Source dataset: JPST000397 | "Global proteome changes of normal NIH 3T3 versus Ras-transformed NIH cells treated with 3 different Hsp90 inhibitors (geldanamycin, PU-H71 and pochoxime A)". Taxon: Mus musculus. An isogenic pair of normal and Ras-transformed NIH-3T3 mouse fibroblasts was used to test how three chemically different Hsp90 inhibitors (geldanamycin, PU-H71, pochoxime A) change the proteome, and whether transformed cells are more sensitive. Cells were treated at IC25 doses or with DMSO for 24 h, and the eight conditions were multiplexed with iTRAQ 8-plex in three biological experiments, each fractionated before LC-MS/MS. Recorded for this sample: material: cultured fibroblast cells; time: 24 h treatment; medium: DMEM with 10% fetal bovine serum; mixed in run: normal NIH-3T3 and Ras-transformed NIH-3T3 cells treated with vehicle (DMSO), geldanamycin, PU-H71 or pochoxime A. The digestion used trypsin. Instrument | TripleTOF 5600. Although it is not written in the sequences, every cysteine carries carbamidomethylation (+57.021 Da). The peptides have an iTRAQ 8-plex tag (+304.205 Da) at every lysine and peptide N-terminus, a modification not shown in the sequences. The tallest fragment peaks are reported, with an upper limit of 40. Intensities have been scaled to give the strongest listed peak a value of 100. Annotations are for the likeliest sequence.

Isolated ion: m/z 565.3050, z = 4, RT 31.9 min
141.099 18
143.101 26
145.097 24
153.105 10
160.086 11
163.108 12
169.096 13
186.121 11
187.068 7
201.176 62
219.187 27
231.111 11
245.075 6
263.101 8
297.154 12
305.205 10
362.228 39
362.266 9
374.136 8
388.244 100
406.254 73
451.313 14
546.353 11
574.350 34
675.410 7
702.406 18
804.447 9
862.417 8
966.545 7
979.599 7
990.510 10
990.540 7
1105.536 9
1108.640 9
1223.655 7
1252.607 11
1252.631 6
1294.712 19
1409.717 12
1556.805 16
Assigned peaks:
- 451.313: y1
- 979.599: y6
- 1108.640: y7
- 1223.655: y8
- 1294.712: y9
- 1409.717: y10
- 1556.805: y11
- 406.254: b1
- 574.350: b3
- 702.406: b4
- 546.353: a3
- 297.154: internal-PAQ
Likeliest peptide: TPAQFDADELRGAMK (prob. 0.99)
Formula: C84[13C]14H160N26[15N]2O30S
Calculated mass: 2257.1986 Da
Cleavages seen: 9 of 14
Order not fixed by the main ion series: P2-A3, L10-M14